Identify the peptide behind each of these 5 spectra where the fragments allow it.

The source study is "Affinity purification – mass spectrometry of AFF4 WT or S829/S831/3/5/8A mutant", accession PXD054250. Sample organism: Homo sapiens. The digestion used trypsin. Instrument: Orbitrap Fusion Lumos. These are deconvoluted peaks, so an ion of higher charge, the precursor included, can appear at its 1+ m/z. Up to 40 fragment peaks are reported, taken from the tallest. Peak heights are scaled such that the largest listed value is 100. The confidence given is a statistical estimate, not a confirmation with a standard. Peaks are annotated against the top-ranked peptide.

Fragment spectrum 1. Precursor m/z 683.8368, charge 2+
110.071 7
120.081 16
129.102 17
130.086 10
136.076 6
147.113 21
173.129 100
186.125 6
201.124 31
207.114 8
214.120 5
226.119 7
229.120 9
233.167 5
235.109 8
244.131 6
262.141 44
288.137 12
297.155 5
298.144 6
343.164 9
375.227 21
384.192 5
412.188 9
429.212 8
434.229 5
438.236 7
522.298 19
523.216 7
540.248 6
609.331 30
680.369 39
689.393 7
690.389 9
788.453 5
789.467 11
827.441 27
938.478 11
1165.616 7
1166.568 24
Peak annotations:
mz,ion
147.113,y1
262.141,y2
375.227,y3
522.298,y4
609.331,y5
680.369,y6
827.441,y7
938.478,y8
1166.568,y10
201.124,b2
429.212,b4
540.248,b5
129.102,y1-H2O
130.086,y1-NH3
244.131,y2-H2O
297.155,b3-H2O
298.144,b3-NH3
412.188,b4-NH3
523.216,b5-NH3
173.129,a2
207.114,int. SF-CO
229.120,int. ID
235.109,int. SF
120.081,immonium F
Candidate peptides:
1. SLNNQ[Ammonia-loss]FASFIDK 0.55
2. SLN[Ammonia-loss]NQFASFIDK 0.10
The doubt is over which residue is modified.
Observed mass: 1365.659 Da

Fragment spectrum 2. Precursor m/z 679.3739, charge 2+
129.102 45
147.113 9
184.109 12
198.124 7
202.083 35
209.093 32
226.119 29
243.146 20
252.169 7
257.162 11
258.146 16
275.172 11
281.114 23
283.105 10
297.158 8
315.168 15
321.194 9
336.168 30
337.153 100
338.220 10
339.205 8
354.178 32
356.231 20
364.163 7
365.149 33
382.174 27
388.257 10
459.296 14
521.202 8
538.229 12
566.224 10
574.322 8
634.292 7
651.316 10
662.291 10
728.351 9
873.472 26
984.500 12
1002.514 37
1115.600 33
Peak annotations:
mz,ion
147.113,y1
275.172,y2
388.257,y3
459.296,y4
574.322,y5
873.472,y8
1002.514,y9
1115.600,y10
243.146,b2
356.231,b3
129.102,y1-H2O
257.162,y2-H2O
258.146,y2-NH3
984.500,y9-H2O
226.119,b2-NH3
338.220,b3-H2O
339.205,b3-NH3
Candidate peptides:
1. NKLEGLEDALQK 0.90
Calculated monoisotopic mass: 1356.7249 Da; Error: +6.1 ppm; Observed mass: 1356.733 Da

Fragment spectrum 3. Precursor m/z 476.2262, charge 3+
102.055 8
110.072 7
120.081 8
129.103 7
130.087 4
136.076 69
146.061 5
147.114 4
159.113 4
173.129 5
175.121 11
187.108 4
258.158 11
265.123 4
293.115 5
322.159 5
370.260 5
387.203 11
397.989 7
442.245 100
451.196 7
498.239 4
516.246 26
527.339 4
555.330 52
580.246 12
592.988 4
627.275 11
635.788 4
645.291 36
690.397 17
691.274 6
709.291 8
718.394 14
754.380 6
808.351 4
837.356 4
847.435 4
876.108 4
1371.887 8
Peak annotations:
mz,ion
175.121,y1
322.159,y2
451.196,y3
580.246,y4
709.291,y5
635.788,y10++
442.245,b4
555.330,b5
718.394,b6
847.435,b7
258.158,y2-CH4SO
387.203,y3-CH4SO
516.246,y4-CH4SO
645.291,y5-CH4SO
691.274,y5-H2O
808.351,y6-CH4SO
627.275,y10-NH3++
527.339,a5
690.397,a6
265.123,int. YE-CO
293.115,int. YE
102.055,immonium E
136.076,immonium Y
Candidate peptides:
1. RLGDLYEEEM[Oxidation]R 0.99
Calculated monoisotopic mass: 1425.6558 Da; Error: +0.7 ppm; Protein: Vimentin (VIM, P08670); Species: Homo sapiens; Observed mass: 1425.657 Da

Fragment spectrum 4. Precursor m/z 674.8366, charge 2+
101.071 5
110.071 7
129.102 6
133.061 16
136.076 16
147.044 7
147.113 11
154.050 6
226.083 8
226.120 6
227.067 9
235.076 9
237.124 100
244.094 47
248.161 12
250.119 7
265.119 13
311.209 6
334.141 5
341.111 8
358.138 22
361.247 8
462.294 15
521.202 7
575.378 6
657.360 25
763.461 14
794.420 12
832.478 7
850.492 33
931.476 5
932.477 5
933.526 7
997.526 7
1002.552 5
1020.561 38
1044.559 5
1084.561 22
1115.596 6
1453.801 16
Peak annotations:
mz,ion
147.113,y1
248.161,y2
361.247,y3
462.294,y4
575.378,y5
763.461,y7
850.492,y8
997.526,y9
1084.561,y10
265.119,b2
129.102,y1-H2O
832.478,y8-H2O
933.526,y9-CH4SO
1020.561,y10-CH4SO
334.141,b3-H2O
237.124,a2
235.076,int. SM[Oxidation]
136.076,immonium Y
Candidate peptides:
1. TYSM[Oxidation]SSTLTLTK 0.99
Calculated monoisotopic mass: 1347.6592 Da; Error: -0.4 ppm; Observed mass: 1347.659 Da

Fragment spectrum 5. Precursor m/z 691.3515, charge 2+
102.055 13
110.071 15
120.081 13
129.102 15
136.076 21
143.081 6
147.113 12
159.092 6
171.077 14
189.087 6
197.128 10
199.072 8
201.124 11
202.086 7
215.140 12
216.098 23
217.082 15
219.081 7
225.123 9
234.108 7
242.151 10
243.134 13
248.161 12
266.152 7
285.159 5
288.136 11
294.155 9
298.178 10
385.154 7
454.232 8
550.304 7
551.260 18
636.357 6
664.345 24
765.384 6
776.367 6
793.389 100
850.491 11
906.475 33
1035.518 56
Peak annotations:
mz,ion
234.108,y2
294.155,b3
551.260,b5
664.345,b6
793.389,b7
906.475,b8
1035.518,b9
216.098,y2-H2O
217.082,y2-NH3
776.367,b7-NH3
215.140,int. EL-CO
225.123,int. EL-H2O
242.151,int. LQ
243.134,int. EL
285.159,int. GVQ
102.055,immonium E
110.071,immonium H
Candidate peptides:
1. HGVQELEIELQS 0.99
Calculated monoisotopic mass: 1380.6885 Da; Error: -0.0 ppm; Protein: Keratin, type I cytoskeletal 9 (KRT9, P35527); Species: Homo sapiens; Observed mass: 1380.688 Da